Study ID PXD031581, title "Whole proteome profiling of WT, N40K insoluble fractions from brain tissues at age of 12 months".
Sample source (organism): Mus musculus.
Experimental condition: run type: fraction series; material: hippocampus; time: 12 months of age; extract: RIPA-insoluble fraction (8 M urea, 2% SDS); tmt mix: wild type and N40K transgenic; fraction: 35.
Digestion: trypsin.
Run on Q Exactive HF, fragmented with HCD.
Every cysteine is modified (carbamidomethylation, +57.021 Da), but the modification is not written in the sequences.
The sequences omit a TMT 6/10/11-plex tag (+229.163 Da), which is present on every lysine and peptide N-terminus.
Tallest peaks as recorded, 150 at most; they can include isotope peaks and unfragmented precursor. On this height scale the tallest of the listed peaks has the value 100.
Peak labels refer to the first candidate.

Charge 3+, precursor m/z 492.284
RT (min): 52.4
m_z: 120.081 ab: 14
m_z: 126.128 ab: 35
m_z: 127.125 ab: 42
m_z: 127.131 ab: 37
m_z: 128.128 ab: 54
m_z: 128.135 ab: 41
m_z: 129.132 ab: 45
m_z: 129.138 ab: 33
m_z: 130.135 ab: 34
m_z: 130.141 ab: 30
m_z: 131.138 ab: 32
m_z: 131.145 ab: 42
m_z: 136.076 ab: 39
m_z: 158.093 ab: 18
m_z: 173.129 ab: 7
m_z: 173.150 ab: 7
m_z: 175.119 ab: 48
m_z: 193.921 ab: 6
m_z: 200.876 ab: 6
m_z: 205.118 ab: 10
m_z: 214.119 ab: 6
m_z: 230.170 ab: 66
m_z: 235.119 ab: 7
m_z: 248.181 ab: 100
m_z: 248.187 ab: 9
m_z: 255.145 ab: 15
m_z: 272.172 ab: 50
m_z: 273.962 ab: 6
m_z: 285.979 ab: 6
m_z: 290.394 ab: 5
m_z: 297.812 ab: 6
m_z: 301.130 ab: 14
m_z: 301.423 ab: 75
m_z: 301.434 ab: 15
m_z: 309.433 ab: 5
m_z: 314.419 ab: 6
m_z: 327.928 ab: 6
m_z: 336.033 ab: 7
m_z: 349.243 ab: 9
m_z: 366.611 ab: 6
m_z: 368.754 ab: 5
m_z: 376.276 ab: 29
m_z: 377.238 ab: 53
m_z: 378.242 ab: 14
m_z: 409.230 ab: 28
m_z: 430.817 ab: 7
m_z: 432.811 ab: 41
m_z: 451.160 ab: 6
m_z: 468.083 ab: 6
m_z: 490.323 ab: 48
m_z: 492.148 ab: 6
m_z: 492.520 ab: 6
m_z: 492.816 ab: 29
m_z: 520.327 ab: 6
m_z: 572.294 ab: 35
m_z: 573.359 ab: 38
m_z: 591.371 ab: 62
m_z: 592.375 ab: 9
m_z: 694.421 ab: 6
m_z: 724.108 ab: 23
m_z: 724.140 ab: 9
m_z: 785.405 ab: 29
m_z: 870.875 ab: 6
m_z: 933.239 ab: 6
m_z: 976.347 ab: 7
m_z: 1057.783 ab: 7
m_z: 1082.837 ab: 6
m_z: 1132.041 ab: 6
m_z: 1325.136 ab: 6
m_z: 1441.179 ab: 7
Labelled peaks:
175.119 y1
272.172 y2
409.230 y3
205.118 y3++
572.294 y4
785.405 y7
377.238 b1
490.323 b2
591.371 b3
158.093 y1-NH3
255.145 y2-NH3
573.359 b3-H2O
349.243 a1
214.119 int. VGG
235.119 int. HP
301.130 int. YH
120.081 imm F
136.076 imm Y
230.170 cleaved tag
126.128 reporter
127.125 reporter
127.131 reporter
128.128 reporter
128.135 reporter
129.132 reporter
129.138 reporter
130.135 reporter
130.141 reporter
131.138 reporter
131.145 reporter
378.242 b1 isotope
592.375 b3 isotope
ID: FLTVGGVYHPR
Confidence: firm
Modifications: only the fixed ones
Elemental formula: C67[13C]4H108N17[15N]O16
Calculated mass: 1473.8295 Da
Cleavages seen: 8 of 10
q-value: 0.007
From protein: Glutathione S-transferase 3, mitochondrial (Mgst3, Q9CPU4)
Residues: 74-84
Taxon: Mus musculus
Order not shown by the fragments: G5-V7